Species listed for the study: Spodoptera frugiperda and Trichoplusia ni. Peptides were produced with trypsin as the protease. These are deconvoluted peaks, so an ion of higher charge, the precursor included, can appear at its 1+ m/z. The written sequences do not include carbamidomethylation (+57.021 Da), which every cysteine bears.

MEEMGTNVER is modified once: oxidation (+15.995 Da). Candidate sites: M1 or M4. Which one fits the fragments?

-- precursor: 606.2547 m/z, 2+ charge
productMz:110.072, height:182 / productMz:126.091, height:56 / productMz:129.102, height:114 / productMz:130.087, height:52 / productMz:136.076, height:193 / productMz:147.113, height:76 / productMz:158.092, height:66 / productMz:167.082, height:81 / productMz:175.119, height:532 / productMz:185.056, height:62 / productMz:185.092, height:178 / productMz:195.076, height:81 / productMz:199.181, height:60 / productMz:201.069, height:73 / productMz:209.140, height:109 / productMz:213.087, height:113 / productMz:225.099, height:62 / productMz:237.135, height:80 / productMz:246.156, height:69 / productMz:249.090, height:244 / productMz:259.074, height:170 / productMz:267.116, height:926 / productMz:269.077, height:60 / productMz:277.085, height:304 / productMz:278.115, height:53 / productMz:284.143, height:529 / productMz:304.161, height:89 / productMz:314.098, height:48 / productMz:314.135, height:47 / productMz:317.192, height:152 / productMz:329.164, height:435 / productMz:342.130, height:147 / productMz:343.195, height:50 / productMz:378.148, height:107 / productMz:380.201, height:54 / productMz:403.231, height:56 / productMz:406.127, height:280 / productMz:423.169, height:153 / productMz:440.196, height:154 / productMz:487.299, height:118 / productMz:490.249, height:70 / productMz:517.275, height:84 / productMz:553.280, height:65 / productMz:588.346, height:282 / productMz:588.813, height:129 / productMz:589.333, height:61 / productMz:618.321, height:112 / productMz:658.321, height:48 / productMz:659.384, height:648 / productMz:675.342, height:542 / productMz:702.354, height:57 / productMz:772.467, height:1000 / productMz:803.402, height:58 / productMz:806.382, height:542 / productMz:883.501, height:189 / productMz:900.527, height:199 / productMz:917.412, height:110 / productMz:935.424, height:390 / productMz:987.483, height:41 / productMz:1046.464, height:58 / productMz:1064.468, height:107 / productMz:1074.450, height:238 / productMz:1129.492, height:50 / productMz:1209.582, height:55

Fits M1, not M4: b2 at 277.085, y7 at 806.382 and y8 at 935.424. The modification is placed on M1, which gives M[Oxidation]EEMGTNVER.

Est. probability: 99%
Peak identities: y1-NH3 = 158.09, y1 = 175.12, b2-CH4SO = 213.09, a2 = 249.09, b2-H2O = 259.07, b2 = 277.09, y2 = 304.16, b3-CH4SO = 342.13, y3 = 403.23, b3 = 406.13, y4 = 517.28, y5 = 618.32, y6-NH3 = 658.32, y6 = 675.34, y7 = 806.38, y8-H2O = 917.41, y8 = 935.42, y9-H2O = 1046.46, y9 = 1064.47